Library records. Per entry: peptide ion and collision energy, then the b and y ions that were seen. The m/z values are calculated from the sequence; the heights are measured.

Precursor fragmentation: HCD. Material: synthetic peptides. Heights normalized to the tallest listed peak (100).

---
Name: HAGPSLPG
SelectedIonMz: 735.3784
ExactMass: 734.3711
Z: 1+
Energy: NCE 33
moz: [173.092, 209.103, 266.125, 286.176, 450.210, 470.261, 527.282, 563.294]
i: [35, 60, 23, 7, 9, 10, 18, 100]
annotation: ["y2", "b2", "b3", "y3", "b5", "y5", "y6", "b6"]

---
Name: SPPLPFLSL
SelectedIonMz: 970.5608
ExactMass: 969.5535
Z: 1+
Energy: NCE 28
moz: [185.092, 282.145, 332.218, 395.229, 576.339, 639.350, 689.423, 752.434, 786.476, 883.529]
i: [13, 25, 3, 28, 100, 9, 3, 29, 14, 27]
annotation: ["b2", "b3", "y3", "b4", "y5", "b6", "y6", "b7", "y7", "y8"]

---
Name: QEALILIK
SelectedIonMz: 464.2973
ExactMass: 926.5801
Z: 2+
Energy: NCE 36
moz: [147.113, 258.108, 260.197, 329.146, 373.281, 442.230, 486.365, 555.314, 599.449, 670.486, 799.529]
i: [100, 7, 78, 9, 56, 7, 50, 2, 19, 24, 4]
annotation: ["y1", "b2", "y2", "b3", "y3", "b4", "y4", "b5", "y5", "y6", "y7"]